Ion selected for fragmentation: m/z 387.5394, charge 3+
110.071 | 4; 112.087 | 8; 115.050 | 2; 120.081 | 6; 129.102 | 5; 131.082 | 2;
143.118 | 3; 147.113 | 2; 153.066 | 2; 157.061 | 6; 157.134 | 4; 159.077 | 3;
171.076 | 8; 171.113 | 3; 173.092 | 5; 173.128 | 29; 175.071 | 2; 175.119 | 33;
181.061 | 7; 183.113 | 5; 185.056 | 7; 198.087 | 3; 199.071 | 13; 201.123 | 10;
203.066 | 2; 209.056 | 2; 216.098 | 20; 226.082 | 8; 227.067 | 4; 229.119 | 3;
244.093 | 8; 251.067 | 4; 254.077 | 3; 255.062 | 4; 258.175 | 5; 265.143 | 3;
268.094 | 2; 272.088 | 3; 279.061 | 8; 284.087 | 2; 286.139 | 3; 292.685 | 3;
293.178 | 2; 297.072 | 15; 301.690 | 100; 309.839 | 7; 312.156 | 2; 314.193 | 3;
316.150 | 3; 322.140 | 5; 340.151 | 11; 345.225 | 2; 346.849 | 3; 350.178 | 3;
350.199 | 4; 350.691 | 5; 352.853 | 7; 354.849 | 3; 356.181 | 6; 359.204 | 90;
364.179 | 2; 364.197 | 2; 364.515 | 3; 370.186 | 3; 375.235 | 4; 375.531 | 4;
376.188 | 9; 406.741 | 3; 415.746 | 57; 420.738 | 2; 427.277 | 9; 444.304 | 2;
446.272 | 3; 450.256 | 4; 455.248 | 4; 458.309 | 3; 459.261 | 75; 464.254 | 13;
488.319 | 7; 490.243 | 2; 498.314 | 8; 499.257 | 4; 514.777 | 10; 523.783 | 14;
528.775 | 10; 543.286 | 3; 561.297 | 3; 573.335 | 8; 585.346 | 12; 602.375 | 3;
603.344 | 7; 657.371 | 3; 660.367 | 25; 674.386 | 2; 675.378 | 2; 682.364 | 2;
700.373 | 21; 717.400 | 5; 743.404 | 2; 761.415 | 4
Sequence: NESLDSALRR
Match probability: 0.99
Next best: nothing close
Modified residues: none
Theoretical neutral mass: 1159.5945 Da
Mass error: +1.6 ppm
Bonds covered: 8 of 9
Protein's organism: Dehalobacter restrictus
Stretches of unproven order: L8-R9
Interpreted peaks:
imm. R-NH3	112.087
int(SA-CO)	131.082
int(SA)	159.077
int(SL-CO)	173.128
int(DS-CO)	175.071
y1	175.119
int(SL-H2O)	183.113
int(DS-H2O)	185.056
int(SL)	201.123
int(DS)	203.066
a2	216.098
b2-H2O	226.082
b2-NH3	227.067
int(LD)	229.119
b2	244.093
y4++	258.175
y5-H2O++	292.685
y5-NH3++	293.178
y5++	301.690
y2-NH3	314.193
int(SLD)	316.150
y6-H2O++	350.199
y6-NH3++	350.691
y6++	359.204
y7-H2O++	406.741
y7++	415.746
y3-NH3	427.277
y3	444.304
y8-H2O++	450.256
y8++	459.261
y4-NH3	498.314
y9-H2O++	514.777
y9++	523.783
y5-NH3	585.346
y5	602.375
y6-NH3	700.373
y6	717.400

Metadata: The proteins had been digested by trypsin. Recorded with HCD fragmentation (instrument: Orbitrap Exploris 480).